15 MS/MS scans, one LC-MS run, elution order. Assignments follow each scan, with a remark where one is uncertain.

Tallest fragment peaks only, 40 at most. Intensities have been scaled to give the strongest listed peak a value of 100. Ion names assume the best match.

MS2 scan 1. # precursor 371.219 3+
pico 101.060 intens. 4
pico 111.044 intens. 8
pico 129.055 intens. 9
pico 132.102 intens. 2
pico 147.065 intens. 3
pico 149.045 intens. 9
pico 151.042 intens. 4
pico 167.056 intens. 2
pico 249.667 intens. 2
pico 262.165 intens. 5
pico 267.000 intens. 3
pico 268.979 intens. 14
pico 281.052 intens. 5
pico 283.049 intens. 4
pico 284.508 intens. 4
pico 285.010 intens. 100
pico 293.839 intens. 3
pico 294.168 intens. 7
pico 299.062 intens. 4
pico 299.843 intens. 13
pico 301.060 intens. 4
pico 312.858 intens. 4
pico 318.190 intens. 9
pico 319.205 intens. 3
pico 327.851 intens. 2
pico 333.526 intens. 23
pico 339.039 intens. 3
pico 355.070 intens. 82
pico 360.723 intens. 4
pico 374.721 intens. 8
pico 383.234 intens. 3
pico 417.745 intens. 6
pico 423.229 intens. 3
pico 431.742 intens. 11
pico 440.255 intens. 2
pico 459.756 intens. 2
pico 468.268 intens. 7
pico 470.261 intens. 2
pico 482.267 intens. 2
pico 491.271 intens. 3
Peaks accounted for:
y1: 132.102
b4-NH3 2+: 262.165
b5 2+: 319.205
b6-NH3 2+: 374.721
b6 2+: 383.234
b7-NH3 2+: 431.742
b7 2+: 440.255
b8-NH3 2+: 482.267
ID: RARRPQNTL
Match confidence: favoured
Also possible: none

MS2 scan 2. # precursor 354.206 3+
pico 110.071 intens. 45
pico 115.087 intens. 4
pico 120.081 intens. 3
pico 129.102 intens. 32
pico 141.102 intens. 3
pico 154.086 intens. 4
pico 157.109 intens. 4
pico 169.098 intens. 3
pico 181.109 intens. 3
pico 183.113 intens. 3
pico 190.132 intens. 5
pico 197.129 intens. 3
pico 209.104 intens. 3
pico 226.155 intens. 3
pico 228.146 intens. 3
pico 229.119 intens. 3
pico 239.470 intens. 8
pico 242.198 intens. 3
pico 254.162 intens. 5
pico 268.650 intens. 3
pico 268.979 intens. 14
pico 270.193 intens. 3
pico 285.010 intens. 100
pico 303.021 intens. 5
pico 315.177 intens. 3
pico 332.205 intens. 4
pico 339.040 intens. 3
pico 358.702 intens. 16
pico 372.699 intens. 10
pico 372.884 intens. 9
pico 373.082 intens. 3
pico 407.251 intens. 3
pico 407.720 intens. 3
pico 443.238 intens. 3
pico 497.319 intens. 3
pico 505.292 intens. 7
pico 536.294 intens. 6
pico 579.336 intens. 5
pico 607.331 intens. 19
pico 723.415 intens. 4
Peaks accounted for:
b2: 228.146
b3: 315.177
b4: 443.238
y4: 505.292
ID: RASQLARKM
Match confidence: probable
Also possible: none
Protein match: Utrophin (UTRN, P46939)

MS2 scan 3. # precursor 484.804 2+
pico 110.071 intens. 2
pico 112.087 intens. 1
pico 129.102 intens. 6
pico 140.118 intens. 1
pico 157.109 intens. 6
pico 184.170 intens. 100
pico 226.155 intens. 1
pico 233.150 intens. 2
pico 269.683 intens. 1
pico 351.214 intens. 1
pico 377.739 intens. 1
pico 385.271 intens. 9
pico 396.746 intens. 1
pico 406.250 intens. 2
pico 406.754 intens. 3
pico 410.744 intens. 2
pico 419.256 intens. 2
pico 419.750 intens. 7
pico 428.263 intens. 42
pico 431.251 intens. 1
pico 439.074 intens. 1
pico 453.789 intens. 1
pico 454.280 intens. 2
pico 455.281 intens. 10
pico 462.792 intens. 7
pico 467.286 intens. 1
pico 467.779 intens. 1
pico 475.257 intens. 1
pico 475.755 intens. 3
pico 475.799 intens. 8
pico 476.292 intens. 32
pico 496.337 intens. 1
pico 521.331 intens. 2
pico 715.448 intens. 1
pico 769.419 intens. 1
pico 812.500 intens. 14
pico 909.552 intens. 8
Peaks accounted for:
imm(R-NH3): 112.087
y2: 233.150
b4 2+: 269.683
y7 2+: 406.754
b7-NH3 2+: 410.744
b7 2+: 419.256
y4: 431.251
parent-H2O 2+: 475.799
parent-NH3 2+: 476.292
b4-NH3: 521.331
y6: 715.448
y7: 812.500
ID: RPKRPTTL
Match confidence: probable
Also possible: none
Protein match: C-Jun-amino-terminal kinase-interacting protein 1 (MAPK8IP1, Q9UQF2)

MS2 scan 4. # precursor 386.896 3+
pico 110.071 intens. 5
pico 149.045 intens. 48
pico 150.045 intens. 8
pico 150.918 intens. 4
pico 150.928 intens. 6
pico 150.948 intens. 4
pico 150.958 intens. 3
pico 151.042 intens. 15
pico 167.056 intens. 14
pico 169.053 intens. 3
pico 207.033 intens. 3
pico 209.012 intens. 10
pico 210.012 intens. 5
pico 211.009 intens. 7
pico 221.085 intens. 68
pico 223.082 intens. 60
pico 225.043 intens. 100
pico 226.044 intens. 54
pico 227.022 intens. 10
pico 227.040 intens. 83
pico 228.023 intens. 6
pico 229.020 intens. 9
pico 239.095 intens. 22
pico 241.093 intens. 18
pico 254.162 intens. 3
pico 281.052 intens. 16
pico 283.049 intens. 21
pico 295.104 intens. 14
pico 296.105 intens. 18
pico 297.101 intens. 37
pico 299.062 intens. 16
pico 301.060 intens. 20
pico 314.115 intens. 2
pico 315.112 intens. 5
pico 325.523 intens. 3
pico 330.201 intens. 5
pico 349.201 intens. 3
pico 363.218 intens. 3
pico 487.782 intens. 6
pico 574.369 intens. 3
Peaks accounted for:
y9 3+: 363.218
y5: 574.369
ID: APRYPGKRTI
Match confidence: uncertain
Also possible: none

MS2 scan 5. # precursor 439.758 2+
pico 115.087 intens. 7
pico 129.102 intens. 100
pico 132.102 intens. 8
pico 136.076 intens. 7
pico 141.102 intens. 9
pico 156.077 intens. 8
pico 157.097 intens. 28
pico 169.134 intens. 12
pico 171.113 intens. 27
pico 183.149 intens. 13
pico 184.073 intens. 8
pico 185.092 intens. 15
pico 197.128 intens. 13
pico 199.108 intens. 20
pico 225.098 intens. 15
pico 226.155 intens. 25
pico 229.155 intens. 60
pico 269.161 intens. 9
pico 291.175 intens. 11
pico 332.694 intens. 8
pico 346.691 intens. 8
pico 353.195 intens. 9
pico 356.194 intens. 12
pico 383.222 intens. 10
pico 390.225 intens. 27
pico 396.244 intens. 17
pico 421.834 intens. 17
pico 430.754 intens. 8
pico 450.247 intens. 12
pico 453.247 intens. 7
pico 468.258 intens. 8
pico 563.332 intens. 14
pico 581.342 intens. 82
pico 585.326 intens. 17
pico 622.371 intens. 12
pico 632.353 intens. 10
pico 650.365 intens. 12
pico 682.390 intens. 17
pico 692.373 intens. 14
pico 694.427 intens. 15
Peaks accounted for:
y1: 132.102
a2: 157.097
b2: 185.092
y2: 229.155
y5 2+: 291.175
KSH internal: 353.195
y7 2+: 396.244
parent-H2O 2+: 430.754
KSHP internal: 450.247
y4: 453.247
y5-H2O: 563.332
y5: 581.342
a6: 622.371
b6-H2O: 632.353
b6: 650.365
y6: 694.427
ID: SPLKSHPL
Match confidence: secure
Also possible: none
Protein match: Zinc finger protein 174 (ZNF174, Q15697)

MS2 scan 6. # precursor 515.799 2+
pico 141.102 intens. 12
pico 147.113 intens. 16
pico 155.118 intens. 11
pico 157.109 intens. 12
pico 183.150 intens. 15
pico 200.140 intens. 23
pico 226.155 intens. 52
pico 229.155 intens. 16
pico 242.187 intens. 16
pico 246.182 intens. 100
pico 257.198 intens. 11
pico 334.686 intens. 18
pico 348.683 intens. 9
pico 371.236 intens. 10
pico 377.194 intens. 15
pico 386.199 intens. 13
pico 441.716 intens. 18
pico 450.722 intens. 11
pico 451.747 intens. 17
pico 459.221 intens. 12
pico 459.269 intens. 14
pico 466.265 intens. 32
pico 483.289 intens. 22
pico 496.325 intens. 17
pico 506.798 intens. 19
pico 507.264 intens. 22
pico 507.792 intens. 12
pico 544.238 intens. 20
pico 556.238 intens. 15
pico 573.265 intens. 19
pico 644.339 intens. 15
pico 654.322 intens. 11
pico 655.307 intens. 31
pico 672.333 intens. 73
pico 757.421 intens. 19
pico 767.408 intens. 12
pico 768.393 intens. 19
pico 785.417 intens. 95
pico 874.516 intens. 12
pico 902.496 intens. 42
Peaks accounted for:
y2-NH3: 229.155
IK internal: 242.187
y2: 246.182
y8 2+: 451.747
b4: 459.221
parent-H2O 2+: 506.798
b5-NH3: 556.238
b5: 573.265
a6: 644.339
b6-H2O: 654.322
b6-NH3: 655.307
b6: 672.333
a7: 757.421
b7-H2O: 767.408
b7-NH3: 768.393
b7: 785.417
y8: 902.496
ID: KSQDNVIKV
Match confidence: probable
Also possible: none
Protein match: Exportin-2 (CSE1L, P55060)

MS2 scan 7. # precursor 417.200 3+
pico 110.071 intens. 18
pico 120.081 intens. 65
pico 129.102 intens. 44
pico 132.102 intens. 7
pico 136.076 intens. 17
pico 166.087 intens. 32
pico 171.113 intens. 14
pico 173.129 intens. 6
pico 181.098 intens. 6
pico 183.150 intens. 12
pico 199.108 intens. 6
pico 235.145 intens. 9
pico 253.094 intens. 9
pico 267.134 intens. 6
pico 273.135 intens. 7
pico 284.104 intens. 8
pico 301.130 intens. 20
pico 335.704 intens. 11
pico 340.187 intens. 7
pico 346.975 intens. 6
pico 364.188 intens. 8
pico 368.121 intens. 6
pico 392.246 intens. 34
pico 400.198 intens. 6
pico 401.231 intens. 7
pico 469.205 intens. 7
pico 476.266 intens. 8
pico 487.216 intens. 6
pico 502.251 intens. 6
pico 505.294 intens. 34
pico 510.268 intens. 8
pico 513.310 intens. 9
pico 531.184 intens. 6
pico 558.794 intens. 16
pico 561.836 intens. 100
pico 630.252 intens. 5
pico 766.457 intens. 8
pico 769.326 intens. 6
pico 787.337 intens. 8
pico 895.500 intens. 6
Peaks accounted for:
imm(H): 110.071
imm(F): 120.081
imm(Y): 136.076
y1: 166.087
a2: 235.145
y2: 267.134
y3: 364.188
HDD internal: 368.121
b3: 400.198
DDKQ internal: 487.216
YHDD internal: 531.184
b5: 630.252
ID: VYHDDKQPTF
Match confidence: secure
Also possible: none
Protein match: Glucoside xylosyltransferase 2 (GXYLT2, A0PJZ3)

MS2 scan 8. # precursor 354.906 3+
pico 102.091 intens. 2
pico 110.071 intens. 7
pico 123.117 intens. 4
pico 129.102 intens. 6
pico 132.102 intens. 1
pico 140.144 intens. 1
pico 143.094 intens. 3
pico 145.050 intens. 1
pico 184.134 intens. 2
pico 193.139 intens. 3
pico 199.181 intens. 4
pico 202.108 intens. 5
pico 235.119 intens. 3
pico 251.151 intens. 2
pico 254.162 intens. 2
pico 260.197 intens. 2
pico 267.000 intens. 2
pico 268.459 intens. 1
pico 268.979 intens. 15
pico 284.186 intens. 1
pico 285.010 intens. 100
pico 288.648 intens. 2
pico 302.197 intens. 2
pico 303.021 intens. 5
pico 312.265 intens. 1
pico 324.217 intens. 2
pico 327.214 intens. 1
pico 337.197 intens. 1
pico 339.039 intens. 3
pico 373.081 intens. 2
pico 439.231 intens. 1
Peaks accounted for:
imm(H): 110.071
y1: 132.102
y2: 260.197
ID: LPHLLKTKL
Match confidence: uncertain
Also possible: none

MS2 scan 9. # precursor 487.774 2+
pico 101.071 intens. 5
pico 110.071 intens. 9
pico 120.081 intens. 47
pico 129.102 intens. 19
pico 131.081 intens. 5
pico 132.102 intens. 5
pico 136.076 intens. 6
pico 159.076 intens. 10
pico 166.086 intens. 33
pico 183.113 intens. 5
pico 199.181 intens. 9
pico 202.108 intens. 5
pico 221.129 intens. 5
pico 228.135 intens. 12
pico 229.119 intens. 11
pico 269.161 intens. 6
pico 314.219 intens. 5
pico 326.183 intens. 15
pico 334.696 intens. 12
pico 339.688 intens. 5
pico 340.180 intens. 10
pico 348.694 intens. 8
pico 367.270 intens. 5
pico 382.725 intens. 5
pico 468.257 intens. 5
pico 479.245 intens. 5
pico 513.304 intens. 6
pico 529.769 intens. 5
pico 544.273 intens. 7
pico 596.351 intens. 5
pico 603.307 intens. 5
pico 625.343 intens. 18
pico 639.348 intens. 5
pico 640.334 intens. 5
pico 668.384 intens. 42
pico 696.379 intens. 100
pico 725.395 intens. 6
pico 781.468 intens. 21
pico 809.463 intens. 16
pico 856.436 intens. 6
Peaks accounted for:
imm(F): 120.081
y1: 166.086
IN internal: 228.135
b7-H2O 2+: 339.688
b7-NH3 2+: 340.180
b7 2+: 348.694
b6: 625.343
a7: 668.384
b7: 696.379
a8: 781.468
b8: 809.463
ID: SPRGINAIF
Match confidence: favoured
Also possible: none

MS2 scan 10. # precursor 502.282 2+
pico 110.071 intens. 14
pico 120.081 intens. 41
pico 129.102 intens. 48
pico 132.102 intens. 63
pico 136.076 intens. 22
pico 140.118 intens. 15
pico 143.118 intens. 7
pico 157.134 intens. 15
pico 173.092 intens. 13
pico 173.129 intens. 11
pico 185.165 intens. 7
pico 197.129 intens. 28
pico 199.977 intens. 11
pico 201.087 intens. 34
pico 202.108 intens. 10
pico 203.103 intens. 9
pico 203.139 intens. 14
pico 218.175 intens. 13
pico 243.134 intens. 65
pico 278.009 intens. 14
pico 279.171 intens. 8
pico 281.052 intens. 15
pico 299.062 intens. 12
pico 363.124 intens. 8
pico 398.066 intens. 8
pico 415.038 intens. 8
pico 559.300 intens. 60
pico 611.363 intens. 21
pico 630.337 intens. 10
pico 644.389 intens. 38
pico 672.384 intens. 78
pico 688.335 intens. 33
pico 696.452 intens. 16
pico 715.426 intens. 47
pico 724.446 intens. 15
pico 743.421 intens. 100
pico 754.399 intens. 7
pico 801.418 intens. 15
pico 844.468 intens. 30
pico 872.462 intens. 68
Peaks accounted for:
imm(F): 120.081
y1: 132.102
AE-CO internal: 173.092
AE internal: 201.087
y2-H2O: 243.134
b5: 559.300
a6: 644.389
b6: 672.384
a7: 715.426
b7: 743.421
a8: 844.468
b8: 872.462
ID: RPFSAIAEL
Match confidence: probable
Also possible: none
Protein match: MORC family CW-type zinc finger protein 4 (MORC4, Q8TE76)

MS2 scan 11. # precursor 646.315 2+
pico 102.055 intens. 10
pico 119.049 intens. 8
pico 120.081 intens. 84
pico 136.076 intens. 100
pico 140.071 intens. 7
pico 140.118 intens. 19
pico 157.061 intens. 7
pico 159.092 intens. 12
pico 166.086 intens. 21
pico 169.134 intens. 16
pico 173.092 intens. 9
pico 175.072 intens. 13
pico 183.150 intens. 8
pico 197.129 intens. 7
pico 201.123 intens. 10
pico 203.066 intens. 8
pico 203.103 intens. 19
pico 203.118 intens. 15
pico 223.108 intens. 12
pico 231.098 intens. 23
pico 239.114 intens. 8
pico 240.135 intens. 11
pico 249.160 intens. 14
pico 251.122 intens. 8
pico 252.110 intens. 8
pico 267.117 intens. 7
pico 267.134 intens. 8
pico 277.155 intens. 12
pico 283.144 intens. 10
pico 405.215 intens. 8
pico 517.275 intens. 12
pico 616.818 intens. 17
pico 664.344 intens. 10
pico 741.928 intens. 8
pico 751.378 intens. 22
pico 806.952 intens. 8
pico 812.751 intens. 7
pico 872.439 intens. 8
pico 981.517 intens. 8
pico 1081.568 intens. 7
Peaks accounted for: -
ID: none found

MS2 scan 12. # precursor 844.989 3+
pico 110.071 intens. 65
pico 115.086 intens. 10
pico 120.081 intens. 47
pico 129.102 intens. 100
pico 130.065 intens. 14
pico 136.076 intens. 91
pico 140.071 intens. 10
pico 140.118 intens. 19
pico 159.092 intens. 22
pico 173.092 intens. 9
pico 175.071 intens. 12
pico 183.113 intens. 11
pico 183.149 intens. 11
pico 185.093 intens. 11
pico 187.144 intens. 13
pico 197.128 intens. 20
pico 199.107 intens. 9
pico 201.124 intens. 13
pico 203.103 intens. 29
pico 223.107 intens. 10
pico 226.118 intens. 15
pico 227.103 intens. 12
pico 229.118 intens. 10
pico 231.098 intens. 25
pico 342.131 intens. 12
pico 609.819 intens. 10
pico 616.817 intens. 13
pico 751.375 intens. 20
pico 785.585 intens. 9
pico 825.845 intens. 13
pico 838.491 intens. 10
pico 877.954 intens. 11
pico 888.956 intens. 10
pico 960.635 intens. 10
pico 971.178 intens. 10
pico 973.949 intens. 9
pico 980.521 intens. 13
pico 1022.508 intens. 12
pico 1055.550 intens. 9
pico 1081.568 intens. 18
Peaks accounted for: -
ID: not identified

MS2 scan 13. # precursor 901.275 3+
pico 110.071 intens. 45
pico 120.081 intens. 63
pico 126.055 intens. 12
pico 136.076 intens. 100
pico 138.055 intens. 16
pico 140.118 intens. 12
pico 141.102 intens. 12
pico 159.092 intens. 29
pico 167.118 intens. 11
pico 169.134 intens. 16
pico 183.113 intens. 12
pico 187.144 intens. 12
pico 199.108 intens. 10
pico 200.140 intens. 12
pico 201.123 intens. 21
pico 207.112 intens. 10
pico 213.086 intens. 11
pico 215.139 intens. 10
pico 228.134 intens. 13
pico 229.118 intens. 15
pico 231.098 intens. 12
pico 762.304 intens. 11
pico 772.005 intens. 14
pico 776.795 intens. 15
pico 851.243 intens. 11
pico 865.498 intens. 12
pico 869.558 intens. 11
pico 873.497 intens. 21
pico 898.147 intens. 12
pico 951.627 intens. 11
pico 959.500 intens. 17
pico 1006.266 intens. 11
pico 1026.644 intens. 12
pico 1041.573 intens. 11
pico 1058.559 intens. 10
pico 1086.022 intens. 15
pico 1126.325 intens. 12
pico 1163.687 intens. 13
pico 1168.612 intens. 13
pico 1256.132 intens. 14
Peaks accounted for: -
ID: none found

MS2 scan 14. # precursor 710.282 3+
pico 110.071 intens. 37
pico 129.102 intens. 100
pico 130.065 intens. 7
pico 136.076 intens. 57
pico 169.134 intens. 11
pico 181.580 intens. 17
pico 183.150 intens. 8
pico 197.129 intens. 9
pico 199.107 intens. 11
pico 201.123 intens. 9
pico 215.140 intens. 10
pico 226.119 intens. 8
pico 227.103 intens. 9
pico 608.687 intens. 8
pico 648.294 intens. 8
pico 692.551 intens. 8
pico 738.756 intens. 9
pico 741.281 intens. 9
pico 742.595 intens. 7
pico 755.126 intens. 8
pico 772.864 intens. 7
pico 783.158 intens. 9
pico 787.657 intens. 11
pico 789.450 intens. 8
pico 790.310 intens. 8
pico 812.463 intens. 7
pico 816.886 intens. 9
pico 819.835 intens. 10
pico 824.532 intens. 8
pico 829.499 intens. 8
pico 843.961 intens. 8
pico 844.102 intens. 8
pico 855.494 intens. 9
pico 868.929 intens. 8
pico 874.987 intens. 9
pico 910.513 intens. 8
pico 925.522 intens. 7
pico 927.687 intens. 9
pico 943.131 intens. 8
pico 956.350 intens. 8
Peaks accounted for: -
ID: no confident match

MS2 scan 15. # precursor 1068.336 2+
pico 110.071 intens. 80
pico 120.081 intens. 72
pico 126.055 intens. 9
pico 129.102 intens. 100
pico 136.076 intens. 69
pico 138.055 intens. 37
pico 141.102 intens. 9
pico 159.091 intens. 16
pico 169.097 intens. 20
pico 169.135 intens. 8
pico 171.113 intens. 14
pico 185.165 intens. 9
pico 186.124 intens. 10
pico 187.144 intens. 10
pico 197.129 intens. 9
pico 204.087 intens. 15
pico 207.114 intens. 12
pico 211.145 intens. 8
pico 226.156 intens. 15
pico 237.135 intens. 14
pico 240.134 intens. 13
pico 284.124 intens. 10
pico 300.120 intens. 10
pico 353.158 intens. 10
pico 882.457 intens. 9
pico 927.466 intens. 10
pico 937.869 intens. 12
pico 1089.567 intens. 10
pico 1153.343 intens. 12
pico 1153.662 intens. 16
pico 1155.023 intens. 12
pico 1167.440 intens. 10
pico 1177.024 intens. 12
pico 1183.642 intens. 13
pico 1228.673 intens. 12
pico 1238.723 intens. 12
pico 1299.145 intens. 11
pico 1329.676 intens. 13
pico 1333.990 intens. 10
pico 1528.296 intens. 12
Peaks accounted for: -
ID: no reliable match

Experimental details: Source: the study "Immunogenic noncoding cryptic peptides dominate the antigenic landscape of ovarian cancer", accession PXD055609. The material is from Homo sapiens. The study asks whether HLA class I presents immunogenic cryptic peptides from noncoding genomic regions in ovarian cancer. HLA-I immunopeptidomics combined with RNA sequencing was applied to five metastatic ovarian tumors, and prioritized cryptic peptides were tested for stimulation of autologous CD8+ T cells. Tumor tissue or ascites cells lysed in detergent buffer, precleared on Protein A-Sepharose, HLA class I-peptide complexes immunoaffinity-enriched, peptides eluted with 1% TFA and C18 stage-tip purified; LC-MS/MS on Orbitrap Eclipse, searched against RNA-seq-derived noncoding database. Sample details: clinical group: metastatic ovarian cancer; extract: HLA class I immunopeptidome. Enzyme: none (no digestion step). Fragment spectra were generated by HCD and measured on Orbitrap Eclipse.